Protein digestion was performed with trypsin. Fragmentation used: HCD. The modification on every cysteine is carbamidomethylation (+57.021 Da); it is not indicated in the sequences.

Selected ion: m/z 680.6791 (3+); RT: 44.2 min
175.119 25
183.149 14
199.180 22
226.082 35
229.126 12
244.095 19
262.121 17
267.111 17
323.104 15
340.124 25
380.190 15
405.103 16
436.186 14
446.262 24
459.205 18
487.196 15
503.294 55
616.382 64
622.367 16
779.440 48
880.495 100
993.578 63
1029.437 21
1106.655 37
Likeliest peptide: ENNFYEHLITYLNTLR
Conf.: very high, 99%
Modifications: none
Precursor error: +2.1 ppm
Intensity explained: 79%
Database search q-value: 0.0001
Precursor neutral mass: 2039.015 Da
Residues whose order the peaks leave open: E1-N2, N3-E6, N13-L15
Peak identities:
175.119  y1
226.082  b2-H2O
244.095  b2
262.121  internal NF
267.111  internal EH
340.124  b3-H2O
487.196  b4-H2O
503.294  y4
616.382  y5
622.367  y10(2+)
779.440  y6
880.495  y7
993.578  y8
1029.437  b8-H2O
1106.655  y9